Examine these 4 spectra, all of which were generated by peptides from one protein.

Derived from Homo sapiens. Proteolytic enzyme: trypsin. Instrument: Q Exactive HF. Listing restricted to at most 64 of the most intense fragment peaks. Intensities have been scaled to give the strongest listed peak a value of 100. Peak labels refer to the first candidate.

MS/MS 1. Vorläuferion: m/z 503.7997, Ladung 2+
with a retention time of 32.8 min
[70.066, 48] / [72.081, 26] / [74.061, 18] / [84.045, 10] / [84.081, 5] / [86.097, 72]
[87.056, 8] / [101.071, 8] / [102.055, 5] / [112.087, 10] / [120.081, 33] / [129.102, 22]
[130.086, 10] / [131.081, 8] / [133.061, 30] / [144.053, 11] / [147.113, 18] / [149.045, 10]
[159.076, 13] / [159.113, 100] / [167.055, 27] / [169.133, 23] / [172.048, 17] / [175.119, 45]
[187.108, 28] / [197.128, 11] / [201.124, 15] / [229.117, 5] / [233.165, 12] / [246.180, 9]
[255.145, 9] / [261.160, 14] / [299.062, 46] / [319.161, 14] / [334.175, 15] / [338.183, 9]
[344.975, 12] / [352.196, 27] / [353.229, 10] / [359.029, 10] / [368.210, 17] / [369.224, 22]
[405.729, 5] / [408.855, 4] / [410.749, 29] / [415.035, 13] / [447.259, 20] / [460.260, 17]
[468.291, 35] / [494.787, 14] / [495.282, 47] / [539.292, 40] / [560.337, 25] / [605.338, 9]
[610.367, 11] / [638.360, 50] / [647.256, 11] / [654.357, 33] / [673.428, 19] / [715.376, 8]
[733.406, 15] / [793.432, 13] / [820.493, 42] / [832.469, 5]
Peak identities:
mz,ion
147.113,y1
319.161,y3
673.428,y6
820.493,y7
410.749,y7 2+
187.108,b2
334.175,b3
447.259,b4
560.337,b5
129.102,y1-H2O
130.086,y1-NH3
159.113,a2
494.787,precursor-H2O 2+
495.282,precursor-NH3 2+
72.081,immonium V
84.081,immonium K-NH3
86.097,immonium L/I
120.081,immonium F
Best candidate: SVFLIKGDK - 99%

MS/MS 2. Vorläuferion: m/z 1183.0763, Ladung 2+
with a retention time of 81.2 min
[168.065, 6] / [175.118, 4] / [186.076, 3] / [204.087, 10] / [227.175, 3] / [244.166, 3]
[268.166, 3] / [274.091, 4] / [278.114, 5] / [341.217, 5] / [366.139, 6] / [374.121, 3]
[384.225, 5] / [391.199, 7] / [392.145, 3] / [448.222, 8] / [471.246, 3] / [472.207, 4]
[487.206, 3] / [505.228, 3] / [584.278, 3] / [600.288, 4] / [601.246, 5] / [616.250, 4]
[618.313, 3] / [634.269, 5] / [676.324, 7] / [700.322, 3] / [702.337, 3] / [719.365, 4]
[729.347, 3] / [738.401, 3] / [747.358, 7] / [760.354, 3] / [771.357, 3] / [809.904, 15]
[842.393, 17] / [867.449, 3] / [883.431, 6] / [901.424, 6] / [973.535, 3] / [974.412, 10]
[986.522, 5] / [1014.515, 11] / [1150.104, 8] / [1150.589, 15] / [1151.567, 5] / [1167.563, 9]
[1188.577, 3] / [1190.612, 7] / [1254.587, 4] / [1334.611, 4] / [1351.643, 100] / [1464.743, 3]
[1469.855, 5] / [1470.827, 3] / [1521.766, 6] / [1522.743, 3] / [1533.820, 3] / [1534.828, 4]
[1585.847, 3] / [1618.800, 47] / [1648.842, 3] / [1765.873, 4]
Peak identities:
mz,ion
175.118,y1
472.207,y3
601.246,y4
700.322,y5
771.357,y6
842.393,y7
1167.563,y10
584.278,y10 2+
1254.587,y11
1351.643,y12
676.324,y12 2+
1464.743,y13
1521.766,y14
1618.800,y15
809.904,y15 2+
1765.873,y16
883.431,y16 2+
227.175,b2
471.246,b4
600.288,b5
747.358,b6
901.424,b8
1014.515,b9
1334.611,y12-NH3
729.347,b6-H2O
1648.842,b16-NH3
719.365,a6
986.522,a9
268.166,int(PGI)
374.121,int(Q[Deamidated]DE)
392.145,int(DEF)
487.206,int(LQ[Deamidated]DE)
Best candidate: LLQ[Deamidated]DEFPGIPSPLDAAVEC[Carbamidomethyl]HR - 95%

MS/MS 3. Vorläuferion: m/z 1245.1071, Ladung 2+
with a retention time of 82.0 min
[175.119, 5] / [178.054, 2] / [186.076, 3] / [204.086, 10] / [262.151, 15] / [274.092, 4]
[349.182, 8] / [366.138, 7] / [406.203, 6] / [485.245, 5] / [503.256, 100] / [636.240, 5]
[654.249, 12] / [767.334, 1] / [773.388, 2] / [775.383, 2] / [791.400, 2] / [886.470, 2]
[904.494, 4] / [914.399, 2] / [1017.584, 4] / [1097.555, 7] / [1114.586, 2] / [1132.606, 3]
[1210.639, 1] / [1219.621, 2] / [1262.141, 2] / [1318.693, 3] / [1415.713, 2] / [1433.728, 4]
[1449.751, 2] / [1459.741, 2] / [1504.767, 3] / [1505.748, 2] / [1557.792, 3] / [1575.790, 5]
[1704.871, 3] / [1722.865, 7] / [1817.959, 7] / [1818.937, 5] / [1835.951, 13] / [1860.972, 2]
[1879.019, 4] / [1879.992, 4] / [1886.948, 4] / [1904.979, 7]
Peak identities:
mz,ion
175.119,y1
262.151,y2
349.182,y3
406.203,y4
503.256,y5
654.249,y6
767.334,y7
914.399,y8
791.400,b8
904.494,b9
1017.584,b10
1132.606,b11
1219.621,b12
1318.693,b13
1433.728,b14
1504.767,b15
1575.790,b16
1722.865,b17
1835.951,b18
485.245,y5-H2O
636.240,y6-H2O
773.388,b8-H2O
886.470,b9-H2O
1114.586,b11-H2O
1415.713,b14-H2O
1557.792,b16-H2O
1704.871,b17-H2O
1817.959,b18-H2O
Best candidate: EVGTPHGIILDSVDAAFIC[Trioxidation]PGSSR - 90%

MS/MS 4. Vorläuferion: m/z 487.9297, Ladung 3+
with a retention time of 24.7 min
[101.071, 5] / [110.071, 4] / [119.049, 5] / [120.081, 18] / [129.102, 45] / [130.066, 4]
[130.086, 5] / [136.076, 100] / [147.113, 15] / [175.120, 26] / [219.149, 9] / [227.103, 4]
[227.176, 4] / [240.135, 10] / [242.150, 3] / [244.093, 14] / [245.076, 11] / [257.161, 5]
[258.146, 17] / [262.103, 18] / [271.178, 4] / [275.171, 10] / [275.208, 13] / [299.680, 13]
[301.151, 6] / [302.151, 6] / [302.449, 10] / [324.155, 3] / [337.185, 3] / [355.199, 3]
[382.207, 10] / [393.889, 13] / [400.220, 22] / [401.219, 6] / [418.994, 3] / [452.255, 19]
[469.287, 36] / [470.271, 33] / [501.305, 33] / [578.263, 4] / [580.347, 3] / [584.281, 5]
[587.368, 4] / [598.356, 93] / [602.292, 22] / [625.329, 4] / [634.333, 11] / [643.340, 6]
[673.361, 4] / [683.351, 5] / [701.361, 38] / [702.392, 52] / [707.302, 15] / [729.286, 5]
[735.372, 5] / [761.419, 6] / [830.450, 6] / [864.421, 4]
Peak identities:
mz,ion
147.113,y1
275.208,y2
501.305,y4
598.356,y5
299.680,y5 2+
761.419,y6
301.151,b3
400.220,b4
602.292,b5
701.361,b6
864.421,b7
129.102,y1-H2O
130.086,y1-NH3
242.150,y4-H2O 2+
580.347,y5-H2O
382.207,b4-H2O
584.281,b5-H2O
683.351,b6-H2O
227.103,int(PE)
240.135,int(EK-H2O)
258.146,int(EK)
302.151,int(VW[Oxidation])
324.155,int(PPE)
337.185,int(PEK-H2O)
355.199,int(PEK)
401.219,int(VW[Oxidation]V)
136.076,immonium Y
Best candidate: GDKVW[Oxidation]VYPPEKK - 90%

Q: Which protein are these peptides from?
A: Hemopexin (HPX, P02790).

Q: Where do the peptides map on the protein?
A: SVFLIKGDK (107-115), GDKVWVYPPEKK (113-124), LLQDEFPGIPSPLDAAVECHR (131-151), EVGTPHGIILDSVDAAFICPGSSR (348-371).

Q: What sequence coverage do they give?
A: 14%, that is 63 of 462 residues.